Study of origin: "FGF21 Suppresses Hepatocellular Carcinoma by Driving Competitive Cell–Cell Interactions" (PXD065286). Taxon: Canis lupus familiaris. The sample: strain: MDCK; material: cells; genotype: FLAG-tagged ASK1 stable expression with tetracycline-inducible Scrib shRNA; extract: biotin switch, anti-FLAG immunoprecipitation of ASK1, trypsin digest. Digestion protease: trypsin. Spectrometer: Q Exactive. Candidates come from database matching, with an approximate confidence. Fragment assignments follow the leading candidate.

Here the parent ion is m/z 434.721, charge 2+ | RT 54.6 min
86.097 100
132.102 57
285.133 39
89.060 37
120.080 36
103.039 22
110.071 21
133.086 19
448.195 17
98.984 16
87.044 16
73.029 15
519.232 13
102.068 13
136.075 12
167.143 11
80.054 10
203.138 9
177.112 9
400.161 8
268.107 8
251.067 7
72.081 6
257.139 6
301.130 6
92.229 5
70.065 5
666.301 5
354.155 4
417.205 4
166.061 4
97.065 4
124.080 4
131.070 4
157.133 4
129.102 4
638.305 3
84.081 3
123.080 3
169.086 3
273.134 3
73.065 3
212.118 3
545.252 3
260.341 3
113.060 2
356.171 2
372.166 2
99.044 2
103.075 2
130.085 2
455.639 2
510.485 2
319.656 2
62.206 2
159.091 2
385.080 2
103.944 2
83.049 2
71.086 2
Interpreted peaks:
y1 +L 132.102
y2 +A 203.138
b2 +FH 285.133
b3 +Y 448.195
b4 +A 519.232
b5 +F 666.301
a2 257.139
a5 638.305
HY-CO internal 273.134
HY internal 301.130
HYA internal 372.166
immonium L/I 86.097
immonium H 110.071
immonium F 120.080
immonium Y 136.075
Rank 1: FHYAFAL [0.90]
Chemical formula: C45H57N9O9
Monoisotopic mass: 867.4279 Da
Backbone bonds with an ion: 5 of 6
Neutral mass: 867.427 Da
Order not fixed by the main ion series: F1-H2